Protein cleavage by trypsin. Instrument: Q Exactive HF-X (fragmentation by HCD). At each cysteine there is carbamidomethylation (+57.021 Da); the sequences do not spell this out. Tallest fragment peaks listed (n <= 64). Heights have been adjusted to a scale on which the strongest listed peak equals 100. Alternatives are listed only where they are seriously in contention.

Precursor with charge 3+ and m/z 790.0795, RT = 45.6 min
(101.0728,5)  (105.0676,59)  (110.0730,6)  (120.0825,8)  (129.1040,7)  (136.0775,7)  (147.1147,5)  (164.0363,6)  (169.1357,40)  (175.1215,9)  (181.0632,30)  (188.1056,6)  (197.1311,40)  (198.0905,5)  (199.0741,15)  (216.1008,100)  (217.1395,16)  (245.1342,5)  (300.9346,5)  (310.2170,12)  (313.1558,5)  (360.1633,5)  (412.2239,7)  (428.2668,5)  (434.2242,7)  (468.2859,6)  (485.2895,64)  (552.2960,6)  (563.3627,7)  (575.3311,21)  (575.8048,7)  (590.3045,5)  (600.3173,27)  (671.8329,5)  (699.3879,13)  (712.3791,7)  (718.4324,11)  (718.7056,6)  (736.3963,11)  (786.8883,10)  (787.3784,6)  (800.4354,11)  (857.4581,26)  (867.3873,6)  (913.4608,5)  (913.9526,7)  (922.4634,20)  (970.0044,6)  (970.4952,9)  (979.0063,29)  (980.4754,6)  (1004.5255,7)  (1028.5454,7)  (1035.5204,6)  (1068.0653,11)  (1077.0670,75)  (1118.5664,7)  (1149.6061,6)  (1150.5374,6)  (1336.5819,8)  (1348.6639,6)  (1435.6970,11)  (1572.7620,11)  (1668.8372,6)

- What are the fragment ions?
  y1 +R	175.12
y4 +PGV	428.27
y5 +G	485.29
y6 +D	600.32
y7 +V	699.39
y8 +T	800.44
y9 +G	857.46
y10 +F	1004.53
y11 +N	1118.57
y13 +TE	1348.66
y14 +S	1435.70
y15 +H	1572.76
y15 2+	786.89
y18 2+ +GTI	922.46
y19 2+ +I	979.01
y20 2+ +V	1028.55
y21 2+ +P	1077.07
b2 +SQ	216.10
b3 +P	313.16
b4 +V	412.22
y18-H2O 2+	913.46
y18-NH3 2+	913.95
y19-H2O 2+	970.00
y19-NH3 2+	970.50
y21-H2O 2+	1068.07
b2-H2O	198.09
b2-NH3	199.07
a2	188.11
int. PV-CO	169.14
int. PV	197.13
int. PVI	310.22
int. PVIGT	468.29
imm Q	101.07
imm H	110.07
imm F	120.08

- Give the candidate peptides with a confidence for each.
  SQPVIGTIHSTENFGTVDGPGVR
Confidence in the match: confident
Other candidates: -

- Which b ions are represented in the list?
  b2, b3 and b4.

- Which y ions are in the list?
  y1, y4, y5, y6, y7, y8, y9, y10, y11, y13, y14, y15, y18, y19, y20 and y21.

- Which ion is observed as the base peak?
  The identity of the m/z 216.1008 peak is b2: the first 2 residues (SQ), charge 1+.